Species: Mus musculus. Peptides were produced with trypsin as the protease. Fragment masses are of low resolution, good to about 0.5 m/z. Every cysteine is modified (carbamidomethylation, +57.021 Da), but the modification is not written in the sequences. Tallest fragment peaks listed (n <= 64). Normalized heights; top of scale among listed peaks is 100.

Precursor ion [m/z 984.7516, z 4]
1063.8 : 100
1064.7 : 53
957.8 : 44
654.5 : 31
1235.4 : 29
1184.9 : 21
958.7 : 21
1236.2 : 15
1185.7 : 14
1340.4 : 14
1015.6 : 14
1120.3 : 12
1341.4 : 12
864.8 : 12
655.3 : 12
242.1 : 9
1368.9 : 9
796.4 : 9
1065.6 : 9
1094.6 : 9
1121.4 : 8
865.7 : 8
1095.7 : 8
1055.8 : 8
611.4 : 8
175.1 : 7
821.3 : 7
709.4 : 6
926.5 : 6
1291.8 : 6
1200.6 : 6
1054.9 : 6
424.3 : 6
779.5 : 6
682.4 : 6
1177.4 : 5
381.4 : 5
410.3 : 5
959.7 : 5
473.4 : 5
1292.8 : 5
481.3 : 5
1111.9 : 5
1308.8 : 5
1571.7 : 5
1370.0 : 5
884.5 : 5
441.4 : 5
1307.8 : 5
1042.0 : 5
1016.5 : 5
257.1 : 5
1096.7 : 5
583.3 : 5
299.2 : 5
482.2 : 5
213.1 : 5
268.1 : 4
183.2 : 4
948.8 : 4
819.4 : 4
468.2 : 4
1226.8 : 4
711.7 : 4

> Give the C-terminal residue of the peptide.
Residue: arginine (R).

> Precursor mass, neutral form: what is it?
The m/z less the proton mass (1.00728), all multiplied by 4, is 3934.977 Da.

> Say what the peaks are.
175.1 y1+, 473.4 y4+, 926.5 y8+, 1094.6 y10+, 1307.8 y12+, 654.5 y12++, 864.8 y16++, 957.8 y17++, 1063.8 y19++, 1120.3 y20++, 1184.9 y21++, 1235.4 y22++, 1291.8 y23++, 1340.4 y24++, 1368.9 y25++, 242.1 b2+, 611.4 b6+, 682.4 b7+, 796.4 b8+, 1200.6 b12+, 410.3 b4-NH3+, 779.5 b8-NH3+

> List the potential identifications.
LQQGLAANPSGYGPLTELPDWSFADGRPAPPMKGQLR
Conf.: 0.99

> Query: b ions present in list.
b2, b6, b7, b8 and b12.

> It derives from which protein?
Large ribosomal subunit protein mL52 (Mrpl52, Q9D0Y8), residues 28 to 64.

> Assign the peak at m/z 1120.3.
The ion observed at m/z 1120.3 is y20++. It represents the last 20 residues (LPDWSFADGRPAPPMKGQLR), charge 2+.

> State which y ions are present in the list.
y1, y4, y8, y10, y12, y16, y17, y19, y20, y21, y22, y23, y24 and y25.